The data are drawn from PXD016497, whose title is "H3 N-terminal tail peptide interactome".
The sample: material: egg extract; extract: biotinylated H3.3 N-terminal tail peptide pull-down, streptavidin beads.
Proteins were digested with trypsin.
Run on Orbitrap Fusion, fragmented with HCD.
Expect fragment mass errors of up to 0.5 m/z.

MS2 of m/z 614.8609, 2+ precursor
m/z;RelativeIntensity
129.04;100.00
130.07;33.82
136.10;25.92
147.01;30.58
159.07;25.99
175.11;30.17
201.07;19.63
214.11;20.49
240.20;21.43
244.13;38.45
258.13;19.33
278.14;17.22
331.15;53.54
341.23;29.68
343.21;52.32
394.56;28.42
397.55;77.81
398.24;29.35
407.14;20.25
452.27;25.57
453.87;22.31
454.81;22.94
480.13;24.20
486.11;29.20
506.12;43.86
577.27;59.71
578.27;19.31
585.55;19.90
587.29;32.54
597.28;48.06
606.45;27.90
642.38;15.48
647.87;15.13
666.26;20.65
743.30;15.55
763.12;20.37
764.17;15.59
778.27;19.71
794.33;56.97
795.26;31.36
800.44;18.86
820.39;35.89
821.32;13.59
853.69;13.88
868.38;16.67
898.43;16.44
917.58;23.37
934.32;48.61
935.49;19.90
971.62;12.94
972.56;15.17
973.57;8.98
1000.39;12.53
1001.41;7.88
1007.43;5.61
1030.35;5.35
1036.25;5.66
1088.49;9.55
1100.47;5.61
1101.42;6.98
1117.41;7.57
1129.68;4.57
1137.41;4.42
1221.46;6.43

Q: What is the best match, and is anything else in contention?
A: KEIDIISVPSK (confidence 0.95)

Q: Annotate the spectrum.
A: y(1)-H2O+ 129.04, y(3)+ 331.15, a(3)+ 343.21, y(1)+ 147.01, b(4)+ 486.11, b(2)-H2O+ 240.20, b(2)+ 258.13, b(8)+ 898.43, y(7)+ 743.30, y(9)+ 971.62, y(10)+ 1100.47

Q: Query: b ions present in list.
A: b2, b4 and b8.

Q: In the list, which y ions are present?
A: y1, y3, y7, y9 and y10.

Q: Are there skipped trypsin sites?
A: Missed sites: 1, after K1.

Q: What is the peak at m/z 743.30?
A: For m/z 743.30, the assignment is y(7)+: the last 7 residues (IISVPSK), charge 1+.